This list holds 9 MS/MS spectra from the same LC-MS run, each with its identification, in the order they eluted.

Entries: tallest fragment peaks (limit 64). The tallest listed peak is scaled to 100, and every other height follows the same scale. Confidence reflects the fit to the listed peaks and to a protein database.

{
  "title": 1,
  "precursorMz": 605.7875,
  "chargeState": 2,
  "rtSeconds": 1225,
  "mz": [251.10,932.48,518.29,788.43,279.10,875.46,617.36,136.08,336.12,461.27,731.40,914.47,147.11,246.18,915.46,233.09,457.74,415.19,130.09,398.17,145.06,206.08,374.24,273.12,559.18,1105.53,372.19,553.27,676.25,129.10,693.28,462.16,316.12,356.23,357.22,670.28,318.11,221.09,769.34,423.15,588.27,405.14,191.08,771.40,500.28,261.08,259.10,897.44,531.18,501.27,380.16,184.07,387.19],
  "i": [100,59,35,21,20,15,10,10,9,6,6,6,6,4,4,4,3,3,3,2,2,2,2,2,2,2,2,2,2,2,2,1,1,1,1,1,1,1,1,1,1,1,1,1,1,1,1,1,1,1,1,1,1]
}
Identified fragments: y1-H2O 129.10; y1-NH3 130.09; Y immonium 136.08; int GS 145.06; y1 147.11; int YG 221.09; y2 246.18; a2 251.10; int SGN 259.10; b2-H2O 261.08; int GSQ 273.12; b2 279.10; int GSGN 316.12; b3-H2O 318.11; b3 336.12; y3-H2O 356.23; y3-NH3 357.22; int VGSQ 372.19; y3 374.24; b4-H2O 405.14; b4 423.15; y10-H2O²⁺ 457.74; y4 461.27; b5-H2O 462.16; y5-H2O 500.28; y5-NH3 501.27; y5 518.29; y6 617.36; b7-NH3 676.25; b7 693.28; y7 731.40; y8-NH3 771.40; y8 788.43; y9 875.46; y10-H2O 914.47; y10-NH3 915.46; y10 932.48
Peptide call: DYGSGNVGSQVK - confident, 99%
Share of listed intensity explained: 93%

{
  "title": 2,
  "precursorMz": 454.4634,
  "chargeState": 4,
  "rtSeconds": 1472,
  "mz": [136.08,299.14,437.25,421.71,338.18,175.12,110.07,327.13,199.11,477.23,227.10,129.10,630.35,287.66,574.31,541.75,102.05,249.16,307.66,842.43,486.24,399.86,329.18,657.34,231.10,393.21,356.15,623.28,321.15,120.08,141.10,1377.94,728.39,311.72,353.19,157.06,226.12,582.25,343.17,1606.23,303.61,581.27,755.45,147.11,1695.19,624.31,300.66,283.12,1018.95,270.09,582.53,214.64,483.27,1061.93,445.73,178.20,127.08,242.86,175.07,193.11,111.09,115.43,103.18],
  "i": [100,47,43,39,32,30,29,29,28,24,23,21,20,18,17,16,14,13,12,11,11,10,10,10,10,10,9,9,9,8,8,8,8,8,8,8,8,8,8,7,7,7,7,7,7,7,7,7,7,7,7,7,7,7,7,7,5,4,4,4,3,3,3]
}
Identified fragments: E immonium 102.05; H immonium 110.07; Y immonium 136.08; y1 175.12; int PE-CO 199.11; int PE 227.10; y4²⁺ 287.66; a2 299.14; y2-NH3 321.15; b2 327.13; y5-H2O²⁺ 329.18; y2 338.18; int PEE 356.15; y7-H2O²⁺ 393.21; y8-H2O²⁺ 421.71; y3 437.25; y9-H2O²⁺ 486.24; y4 574.31; b5-H2O 582.25; y5-H2O 657.34; y6-H2O 728.39; y8-H2O 842.43
Peptide call: YYSSVPEEGGATHVYR - fairly confident, 90%
Share of listed intensity explained: 61%

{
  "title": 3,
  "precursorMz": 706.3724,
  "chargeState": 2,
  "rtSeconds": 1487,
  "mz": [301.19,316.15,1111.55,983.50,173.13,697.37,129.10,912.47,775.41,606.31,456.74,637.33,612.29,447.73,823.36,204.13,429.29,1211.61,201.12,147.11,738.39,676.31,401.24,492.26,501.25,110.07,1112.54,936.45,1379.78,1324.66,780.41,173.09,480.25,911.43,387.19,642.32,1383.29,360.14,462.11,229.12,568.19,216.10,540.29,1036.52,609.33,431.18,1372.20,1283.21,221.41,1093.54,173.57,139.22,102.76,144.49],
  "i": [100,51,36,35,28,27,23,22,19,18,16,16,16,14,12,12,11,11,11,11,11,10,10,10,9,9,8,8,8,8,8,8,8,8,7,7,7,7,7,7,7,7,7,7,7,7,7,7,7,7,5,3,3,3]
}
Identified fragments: H immonium 110.07; y1-H2O 129.10; y1 147.11; a2 173.13; b2 201.12; y2 204.13; int TN 216.10; int ID 229.12; y3 301.19; b3 316.15; y4 429.29; y8-H2O²⁺ 447.73; y8²⁺ 456.74; y9²⁺ 492.26; y10-NH3²⁺ 540.29; y11²⁺ 606.31; b6 637.33; precursor-H2O²⁺ 697.37; b7 738.39; y7 775.41; y8 912.47; y9 983.50; b10-H2O 1093.54; b10 1111.55; y11 1211.61
Peptide call: SIDIAHTNMKPGK - confident, 99%
Share of listed intensity explained: 70%

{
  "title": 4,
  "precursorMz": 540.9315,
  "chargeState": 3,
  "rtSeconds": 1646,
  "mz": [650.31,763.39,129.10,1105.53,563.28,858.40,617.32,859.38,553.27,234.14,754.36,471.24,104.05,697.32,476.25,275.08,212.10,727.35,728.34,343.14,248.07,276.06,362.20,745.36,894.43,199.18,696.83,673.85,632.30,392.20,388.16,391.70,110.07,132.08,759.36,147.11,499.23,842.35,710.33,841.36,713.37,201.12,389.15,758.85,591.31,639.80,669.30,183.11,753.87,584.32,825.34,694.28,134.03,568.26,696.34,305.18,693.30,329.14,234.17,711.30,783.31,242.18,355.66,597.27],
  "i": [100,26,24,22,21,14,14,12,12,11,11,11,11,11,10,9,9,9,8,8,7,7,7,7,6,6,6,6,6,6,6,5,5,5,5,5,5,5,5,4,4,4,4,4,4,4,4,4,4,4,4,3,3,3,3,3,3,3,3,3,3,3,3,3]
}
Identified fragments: M immonium 104.05; y1-H2O 129.10; y1 147.11; int LS-H2O 183.11; int LS 201.12; int PN 212.10; y2 234.14; int LK 242.18; b2 275.08; y3 305.18; int PNM 343.14; y4 362.20; b3 388.16; int KPNM 471.24; y5 476.25; b4-NH3 499.23; y11²⁺ 553.27; y6 563.28; y12²⁺ 617.32; y7-H2O 632.30; y7 650.31; y13²⁺ 673.85; b6-NH3 710.33; b6 727.35; y14-NH3²⁺ 745.36; y14²⁺ 753.87; y8 763.39; b7-NH3 841.36; b7 858.40; y9 894.43; y11 1105.53
Peptide call: NC[Carbamidomethyl]LKPNMLSSNGASK - confident, 99%
Share of listed intensity explained: 70%

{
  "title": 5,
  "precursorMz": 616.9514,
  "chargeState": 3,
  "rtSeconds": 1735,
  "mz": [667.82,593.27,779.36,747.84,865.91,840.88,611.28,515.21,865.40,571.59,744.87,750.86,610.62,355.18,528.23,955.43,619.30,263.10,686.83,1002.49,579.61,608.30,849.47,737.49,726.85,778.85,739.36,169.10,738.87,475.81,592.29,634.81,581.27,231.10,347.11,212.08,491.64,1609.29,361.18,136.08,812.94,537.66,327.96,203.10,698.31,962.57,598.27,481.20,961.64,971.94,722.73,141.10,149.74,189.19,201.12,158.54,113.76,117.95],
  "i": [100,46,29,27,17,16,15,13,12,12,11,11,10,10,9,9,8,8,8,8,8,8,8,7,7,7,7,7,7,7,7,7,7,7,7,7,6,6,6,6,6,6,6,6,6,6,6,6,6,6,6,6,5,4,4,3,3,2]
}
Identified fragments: a2 141.10; b2 169.10; b3 355.18; b4 515.21; y15³⁺ 593.27; precursor-NH3³⁺ 611.28; y11²⁺ 619.30; y12²⁺ 667.82; y13²⁺ 747.84; y14²⁺ 840.88; y7 849.47
Peptide call: APWC[Carbamidomethyl]PGEDSPHQAQLR - fairly confident, 90%
Share of listed intensity explained: 42%

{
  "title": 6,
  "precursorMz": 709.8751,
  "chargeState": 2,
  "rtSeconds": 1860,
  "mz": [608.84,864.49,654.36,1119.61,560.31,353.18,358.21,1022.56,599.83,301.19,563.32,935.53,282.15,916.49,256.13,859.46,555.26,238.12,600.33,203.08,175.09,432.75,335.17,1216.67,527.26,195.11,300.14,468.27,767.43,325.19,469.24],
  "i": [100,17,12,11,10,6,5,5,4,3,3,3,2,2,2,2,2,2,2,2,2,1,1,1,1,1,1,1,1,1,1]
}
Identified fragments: a2 175.09; int PP 195.11; b2 203.08; int PSA-H2O 238.12; int PSA 256.13; int PPS 282.15; b3 300.14; y3 301.19; int APPS 353.18; y4 358.21; y9²⁺ 432.75; y10²⁺ 468.27; y5-NH3 469.24; a6 527.26; b6 555.26; y12²⁺ 560.31; int PPSAPL 563.32; y13-H2O²⁺ 599.83; y13-NH3²⁺ 600.33; y13²⁺ 608.84; y7 654.36; y8 767.43; y9 864.49; y10 935.53; y11 1022.56; y12 1119.61; y13 1216.67
Peptide call: MAPPSAPLPAQGPGK - confident, 99%
Share of listed intensity explained: 97%

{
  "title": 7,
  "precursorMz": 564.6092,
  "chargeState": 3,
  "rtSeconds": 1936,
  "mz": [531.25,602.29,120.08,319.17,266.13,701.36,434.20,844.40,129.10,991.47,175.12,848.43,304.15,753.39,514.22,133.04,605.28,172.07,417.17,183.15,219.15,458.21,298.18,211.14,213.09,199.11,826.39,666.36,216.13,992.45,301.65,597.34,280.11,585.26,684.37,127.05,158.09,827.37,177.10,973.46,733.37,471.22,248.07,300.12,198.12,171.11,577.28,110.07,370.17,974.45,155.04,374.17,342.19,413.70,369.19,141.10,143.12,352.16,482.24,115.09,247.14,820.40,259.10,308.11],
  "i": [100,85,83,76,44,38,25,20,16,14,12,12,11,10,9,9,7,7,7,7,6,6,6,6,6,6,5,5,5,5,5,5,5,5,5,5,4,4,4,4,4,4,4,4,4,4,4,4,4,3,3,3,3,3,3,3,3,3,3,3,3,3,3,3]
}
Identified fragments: F immonium 120.08; C(cam) immonium 133.04; int VA-CO 143.12; b2-NH3 155.04; y1-NH3 158.09; int VA 171.11; b2 172.07; y1 175.12; int PL-CO 183.15; int SK-H2O 198.12; int PL 211.14; int PD 213.09; int SK 216.13; int FV-CO 219.15; int FV 247.14; int SC[Carbamidomethyl] 248.07; b3 259.10; y5²⁺ 266.13; int C[Carbamidomethyl]F-CO 280.11; int PLS 298.18; int PDS 300.12; y6²⁺ 301.65; int C[Carbamidomethyl]F 308.11; y3 319.17; b4-H2O 369.19; b4-NH3 370.17; b8-H2O²⁺ 413.70; y4-NH3 417.17; y4 434.20; int PLSC[Carbamidomethyl] 458.21; y5-NH3 514.22; y5 531.25; y6-NH3 585.26; b6 597.34; y6 602.29; int PLSC[Carbamidomethyl]F 605.28; b7-H2O 666.36; b7 684.37; y7 701.36; b8-H2O 826.39; b8-NH3 827.37; b8 844.40; y8 848.43; b9-H2O 973.46; b9-NH3 974.45; b9 991.47
Peptide call: GNSKPLSC[Carbamidomethyl]FVAPDSGR - confident, 99%
Share of listed intensity explained: 88%

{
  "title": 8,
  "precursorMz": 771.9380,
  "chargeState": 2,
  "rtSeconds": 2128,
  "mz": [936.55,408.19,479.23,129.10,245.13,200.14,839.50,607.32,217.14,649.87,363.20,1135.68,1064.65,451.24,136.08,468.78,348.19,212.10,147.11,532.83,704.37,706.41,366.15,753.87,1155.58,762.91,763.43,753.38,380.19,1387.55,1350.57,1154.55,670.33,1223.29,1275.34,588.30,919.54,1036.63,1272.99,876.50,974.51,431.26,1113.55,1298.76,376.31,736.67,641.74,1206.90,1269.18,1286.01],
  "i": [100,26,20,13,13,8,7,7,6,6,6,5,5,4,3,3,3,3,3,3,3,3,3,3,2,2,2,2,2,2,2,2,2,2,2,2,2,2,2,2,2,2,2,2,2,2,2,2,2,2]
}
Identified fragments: y1-H2O 129.10; Y immonium 136.08; y1 147.11; int AK 200.14; a2 217.14; b2 245.13; int LYA 348.19; int YAK 363.20; a3 380.19; b3 408.19; y4 431.26; a4 451.24; y9²⁺ 468.78; b4 479.23; y10²⁺ 532.83; b5 607.32; y12²⁺ 649.87; b6 704.37; y13²⁺ 706.41; precursor-NH3²⁺ 763.43; y8 839.50; y9 936.55; y10 1064.65; y11 1135.68; y12 1298.76
Peptide call: MLYAKPPPTINGIK - confident, 99%
Share of listed intensity explained: 84%

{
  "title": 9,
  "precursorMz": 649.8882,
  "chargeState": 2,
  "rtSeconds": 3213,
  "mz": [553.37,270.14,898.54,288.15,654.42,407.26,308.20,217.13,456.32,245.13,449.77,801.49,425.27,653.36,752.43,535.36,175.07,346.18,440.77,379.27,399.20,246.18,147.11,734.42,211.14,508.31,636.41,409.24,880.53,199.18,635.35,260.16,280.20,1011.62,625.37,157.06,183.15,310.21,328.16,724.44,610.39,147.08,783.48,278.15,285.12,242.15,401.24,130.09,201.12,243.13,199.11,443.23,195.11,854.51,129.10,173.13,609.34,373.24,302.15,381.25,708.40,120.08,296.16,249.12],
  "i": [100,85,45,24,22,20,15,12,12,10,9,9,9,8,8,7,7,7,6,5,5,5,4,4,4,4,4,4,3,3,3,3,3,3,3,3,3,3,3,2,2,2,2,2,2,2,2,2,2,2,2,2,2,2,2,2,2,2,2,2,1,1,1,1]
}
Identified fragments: F immonium 120.08; y1-H2O 129.10; y1-NH3 130.09; a2 147.08; y1 147.11; b2-H2O 157.06; int SI-CO 173.13; b2 175.07; int LP-CO 183.15; int PP 195.11; int TP 199.11; int SI 201.12; int LP 211.14; int PF-CO 217.13; int PF 245.13; y2 246.18; int FT 249.12; a3 260.16; b3-H2O 270.14; int TPP-H2O 278.15; b3 288.15; int TPP 296.16; int PPI 308.20; int PIV 310.21; int PFT-H2O 328.16; int PFT 346.18; a4 373.24; b4 401.24; int PPIV 407.26; int TPPI 409.24; y8-H2O²⁺ 440.77; int PFTP 443.23; y8²⁺ 449.77; y4 456.32; y5 553.37; y6-H2O 636.41; int PFTPPI 653.36; y6 654.42; y7-H2O 783.48; y7 801.49; y8-H2O 880.53; y8 898.54; y9 1011.62
Peptide call: SSILPFTPPIVK - confident, 99%
Share of listed intensity explained: 86%

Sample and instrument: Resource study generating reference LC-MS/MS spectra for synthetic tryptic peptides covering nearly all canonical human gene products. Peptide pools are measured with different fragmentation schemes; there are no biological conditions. Conditions of this sample: run type: standard. Ions fragmented via HCD. Source: synthetic peptides.